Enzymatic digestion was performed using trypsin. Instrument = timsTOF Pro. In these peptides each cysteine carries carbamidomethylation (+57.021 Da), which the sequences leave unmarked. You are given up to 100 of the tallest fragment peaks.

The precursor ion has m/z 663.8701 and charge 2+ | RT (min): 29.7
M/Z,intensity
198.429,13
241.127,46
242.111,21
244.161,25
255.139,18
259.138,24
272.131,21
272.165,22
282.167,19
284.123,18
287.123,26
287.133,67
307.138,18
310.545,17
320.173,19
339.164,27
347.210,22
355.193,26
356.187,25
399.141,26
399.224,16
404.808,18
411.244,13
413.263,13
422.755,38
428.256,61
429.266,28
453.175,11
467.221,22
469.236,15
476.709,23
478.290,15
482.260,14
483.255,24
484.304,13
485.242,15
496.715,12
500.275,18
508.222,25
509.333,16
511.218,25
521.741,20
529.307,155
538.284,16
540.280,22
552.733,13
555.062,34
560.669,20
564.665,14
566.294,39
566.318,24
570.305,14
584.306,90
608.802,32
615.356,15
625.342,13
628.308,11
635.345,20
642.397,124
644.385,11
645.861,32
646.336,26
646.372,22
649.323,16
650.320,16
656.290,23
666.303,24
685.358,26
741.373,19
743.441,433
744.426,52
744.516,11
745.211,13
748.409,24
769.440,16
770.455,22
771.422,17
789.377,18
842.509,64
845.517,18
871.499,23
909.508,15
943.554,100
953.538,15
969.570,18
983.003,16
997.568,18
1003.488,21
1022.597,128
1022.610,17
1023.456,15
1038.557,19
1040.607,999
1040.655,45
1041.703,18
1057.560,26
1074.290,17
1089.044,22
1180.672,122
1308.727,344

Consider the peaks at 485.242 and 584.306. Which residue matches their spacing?
Here the gap is 99.064, a match for valine (V) with its residue mass of 99.068.

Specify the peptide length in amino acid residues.
It has 14 residues.

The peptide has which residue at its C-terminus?
Arginine, written R.

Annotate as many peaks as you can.
259.138 -> a4+, 287.133 -> b4+, 399.224 -> internal-TPTV, 428.256 -> y4+, 467.221 -> b6-H2O+, 485.242 -> b6+, 529.307 -> y5+, 566.294 -> b7-H2O+, 584.306 -> b7+, 642.397 -> y6+, 685.358 -> b8+, 743.441 -> y7+, 842.509 -> y8+, 943.554 -> y9+, 1022.597 -> y10-H2O+, 1040.607 -> y10+, 1180.672 -> y12-H2O+

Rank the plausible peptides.
GAGTPTVTITGVPR (very strong, 99%)

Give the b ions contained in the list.
b4, b6, b7 and b8.

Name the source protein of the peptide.
UDP-N-acetylglucosamine 1-carboxyvinyltransferase (murA, B8GZB1), residues 212 to 225.